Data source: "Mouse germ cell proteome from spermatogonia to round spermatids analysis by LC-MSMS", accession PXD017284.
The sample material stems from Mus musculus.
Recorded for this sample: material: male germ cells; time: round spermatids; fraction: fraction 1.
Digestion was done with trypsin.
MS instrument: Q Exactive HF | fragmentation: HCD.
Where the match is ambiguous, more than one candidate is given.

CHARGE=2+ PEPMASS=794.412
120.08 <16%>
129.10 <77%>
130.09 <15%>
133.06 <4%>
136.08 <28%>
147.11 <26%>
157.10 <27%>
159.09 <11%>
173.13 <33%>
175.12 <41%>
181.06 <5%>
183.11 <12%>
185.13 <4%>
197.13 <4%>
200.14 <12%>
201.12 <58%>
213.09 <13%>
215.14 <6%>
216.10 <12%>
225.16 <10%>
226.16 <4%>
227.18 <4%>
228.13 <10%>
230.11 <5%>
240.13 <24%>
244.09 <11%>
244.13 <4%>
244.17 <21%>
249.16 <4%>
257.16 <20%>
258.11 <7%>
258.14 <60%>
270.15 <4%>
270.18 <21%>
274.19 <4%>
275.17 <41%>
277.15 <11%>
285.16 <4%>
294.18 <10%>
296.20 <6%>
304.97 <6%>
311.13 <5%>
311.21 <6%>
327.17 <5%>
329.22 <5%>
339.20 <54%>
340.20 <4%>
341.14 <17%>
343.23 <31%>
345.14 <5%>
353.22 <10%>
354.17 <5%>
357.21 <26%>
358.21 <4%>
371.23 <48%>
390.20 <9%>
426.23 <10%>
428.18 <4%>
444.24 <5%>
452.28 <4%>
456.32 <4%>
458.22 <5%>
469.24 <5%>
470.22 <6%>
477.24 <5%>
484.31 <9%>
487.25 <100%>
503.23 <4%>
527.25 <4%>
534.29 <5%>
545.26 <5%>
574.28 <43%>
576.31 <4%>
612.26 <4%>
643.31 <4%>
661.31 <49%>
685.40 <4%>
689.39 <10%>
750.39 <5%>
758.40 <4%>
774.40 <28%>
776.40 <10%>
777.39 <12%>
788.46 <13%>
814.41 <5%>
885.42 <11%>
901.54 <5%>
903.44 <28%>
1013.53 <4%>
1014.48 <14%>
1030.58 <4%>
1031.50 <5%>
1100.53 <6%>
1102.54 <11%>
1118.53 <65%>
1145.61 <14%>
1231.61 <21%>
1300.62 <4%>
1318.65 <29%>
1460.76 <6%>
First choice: GVISLSQELSSPDQK - secure
Modifications: none
Elemental formula: C67H114N18O26
Explained intensity: 63%
Species: Mus musculus
Observed mass: 1586.809 Da
Stretches of unproven order: G1-V2
Labelled peaks: 129.10 a2, 130.09 y1-NH3, 147.11 y1, 157.10 b2, 173.13 internal IS-CO, 183.11 internal IS-H2O, 201.12 internal IS, 213.09 internal PD, 216.10 internal SQ, 244.09 internal DQ, 257.16 y2-H2O, 258.14 y2-NH3, 270.18 b3, 275.17 y2, 329.22 a4, 339.20 b4-H2O, 341.14 internal PDQ, 345.14 internal SQE, 357.21 b4, 390.20 y3, 428.18 internal SPDQ, 452.28 b5-H2O, 458.22 internal LSQE, 469.24 y4-H2O, 470.22 y4-NH3, 487.25 y4, 574.28 y5, 643.31 y6-H2O, 661.31 y6, 774.40 y7, 885.42 y8-H2O, 903.44 y8, 1014.48 y9-NH3, 1031.50 y9, 1100.53 y10-H2O, 1118.53 y10, 1231.61 y11, 1318.65 y12